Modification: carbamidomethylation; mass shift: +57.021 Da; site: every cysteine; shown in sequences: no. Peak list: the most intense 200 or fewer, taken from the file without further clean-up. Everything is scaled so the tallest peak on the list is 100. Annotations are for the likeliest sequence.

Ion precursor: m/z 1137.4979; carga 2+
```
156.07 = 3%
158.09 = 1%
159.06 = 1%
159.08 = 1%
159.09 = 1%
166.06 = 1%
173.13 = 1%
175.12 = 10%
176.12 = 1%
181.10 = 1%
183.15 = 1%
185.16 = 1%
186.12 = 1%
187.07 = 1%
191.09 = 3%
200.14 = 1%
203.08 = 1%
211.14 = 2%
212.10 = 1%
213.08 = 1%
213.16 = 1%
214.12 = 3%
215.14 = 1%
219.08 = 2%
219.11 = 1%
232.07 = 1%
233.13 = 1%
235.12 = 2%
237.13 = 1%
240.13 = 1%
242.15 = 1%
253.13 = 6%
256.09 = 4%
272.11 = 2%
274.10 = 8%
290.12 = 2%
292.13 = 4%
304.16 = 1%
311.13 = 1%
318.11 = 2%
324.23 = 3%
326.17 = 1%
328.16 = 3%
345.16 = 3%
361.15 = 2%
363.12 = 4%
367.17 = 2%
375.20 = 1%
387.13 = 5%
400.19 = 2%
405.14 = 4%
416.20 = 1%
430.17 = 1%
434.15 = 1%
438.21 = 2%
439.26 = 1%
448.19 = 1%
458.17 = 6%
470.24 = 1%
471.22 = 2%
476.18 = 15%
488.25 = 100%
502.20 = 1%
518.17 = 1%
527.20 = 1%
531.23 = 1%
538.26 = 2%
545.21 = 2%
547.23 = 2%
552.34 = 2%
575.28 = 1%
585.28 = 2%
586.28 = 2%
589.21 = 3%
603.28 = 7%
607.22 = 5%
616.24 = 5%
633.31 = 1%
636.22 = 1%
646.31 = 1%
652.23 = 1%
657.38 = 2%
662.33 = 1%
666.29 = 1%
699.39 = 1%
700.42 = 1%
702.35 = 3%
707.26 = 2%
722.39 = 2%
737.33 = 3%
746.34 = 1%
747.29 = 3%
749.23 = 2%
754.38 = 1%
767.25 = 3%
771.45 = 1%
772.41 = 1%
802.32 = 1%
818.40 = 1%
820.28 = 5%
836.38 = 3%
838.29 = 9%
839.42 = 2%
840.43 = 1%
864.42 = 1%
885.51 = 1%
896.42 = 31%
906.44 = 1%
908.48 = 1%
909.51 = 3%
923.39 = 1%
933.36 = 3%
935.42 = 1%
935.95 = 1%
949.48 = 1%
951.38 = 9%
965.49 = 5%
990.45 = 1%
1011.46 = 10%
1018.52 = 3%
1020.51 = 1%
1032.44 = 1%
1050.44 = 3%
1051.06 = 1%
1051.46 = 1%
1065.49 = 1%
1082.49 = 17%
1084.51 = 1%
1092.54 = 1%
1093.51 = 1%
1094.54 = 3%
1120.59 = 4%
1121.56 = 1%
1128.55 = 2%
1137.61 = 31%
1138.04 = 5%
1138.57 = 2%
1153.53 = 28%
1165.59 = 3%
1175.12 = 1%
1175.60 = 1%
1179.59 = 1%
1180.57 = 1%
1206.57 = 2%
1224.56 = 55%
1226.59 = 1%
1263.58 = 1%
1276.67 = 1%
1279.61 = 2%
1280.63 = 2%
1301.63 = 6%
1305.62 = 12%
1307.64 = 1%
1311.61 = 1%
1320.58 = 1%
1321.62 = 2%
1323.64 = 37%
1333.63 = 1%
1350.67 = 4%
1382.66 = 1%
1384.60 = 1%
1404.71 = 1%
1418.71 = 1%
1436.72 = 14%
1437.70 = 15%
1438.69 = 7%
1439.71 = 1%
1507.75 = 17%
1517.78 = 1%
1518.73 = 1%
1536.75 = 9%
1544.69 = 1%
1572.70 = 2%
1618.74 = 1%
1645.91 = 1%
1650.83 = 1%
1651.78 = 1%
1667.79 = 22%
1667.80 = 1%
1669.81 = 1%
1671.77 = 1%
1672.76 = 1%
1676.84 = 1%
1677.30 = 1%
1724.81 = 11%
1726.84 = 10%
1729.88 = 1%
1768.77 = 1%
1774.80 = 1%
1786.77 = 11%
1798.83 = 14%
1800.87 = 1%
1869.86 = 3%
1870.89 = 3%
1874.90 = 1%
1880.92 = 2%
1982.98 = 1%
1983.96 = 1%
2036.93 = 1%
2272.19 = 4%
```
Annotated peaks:
- 175.12: y1
- 304.16: y2
- 488.25: y4
- 603.28: y5
- 702.35: y6
- 896.42: y8
- 1011.46: y9
- 1082.49: y10
- 1153.53: y11
- 1224.56: y12
- 1323.64: y13
- 662.33: y13++
- 1436.72: y14
- 1507.75: y15
- 754.38: y15++
- 1667.79: y16
- 1798.83: y17
- 1869.86: y18
- 187.07: b2
- 274.10: b3
- 405.14: b4
- 476.18: b5
- 607.22: b6
- 767.25: b7
- 838.29: b8
- 951.38: b9
- 1050.44: b10
- 836.38: b17++
- 1786.77: b18
- 158.09: y1-NH3
- 470.24: y4-H2O
- 471.22: y4-NH3
- 1206.57: y12-H2O
- 1305.62: y13-H2O
- 1418.71: y14-H2O
- 256.09: b3-H2O
- 387.13: b4-H2O
- 458.17: b5-H2O
- 589.21: b6-H2O
- 820.28: b8-H2O
- 933.36: b9-H2O
- 1032.44: b10-H2O
- 1768.77: b18-H2O
- 159.08: a2
- 448.19: a5
- 923.39: a9
- 185.16: int LV-CO
- 191.09: int SM-CO
- 203.08: int MA
- 213.16: int LV
- 214.12: int AAA
- 219.08: int SM
- 232.07: int CA
- 237.13: int HV
- 242.15: int VAA
- 272.11: int ASM-H2O
- 290.12: int ASM
- 345.16: int CAL
- 361.15: int ASMA
- 363.12: int AMC
- 434.15: int AMCA
- 176.12: y1 isotope
Top candidate: DASMAMCALVAAADGHVDPSER (confidence 99%)
Formula: C91H148N28O34S3
Precursor error: -2.7 ppm
Share of listed intensity explained: 64%
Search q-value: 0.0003
Species: Streptomyces rimosus
Precursor neutral mass: 2272.981 Da
Order not shown by the fragments: D1-A2, G15-H16, P19-S20

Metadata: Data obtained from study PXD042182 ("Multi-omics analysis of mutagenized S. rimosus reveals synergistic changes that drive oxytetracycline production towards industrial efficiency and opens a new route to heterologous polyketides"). The biological source of the sample is Streptomyces rimosus subsp. rimosus. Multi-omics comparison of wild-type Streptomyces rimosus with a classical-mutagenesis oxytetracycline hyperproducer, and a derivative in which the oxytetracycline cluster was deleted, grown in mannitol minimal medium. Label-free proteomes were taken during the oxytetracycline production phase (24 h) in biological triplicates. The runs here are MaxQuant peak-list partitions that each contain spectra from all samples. Experimental condition: material: cells. Proteins were proteolysed with trypsin. The instrument used was Q Exactive HF. Note that fragments of known charge are reported as if singly charged.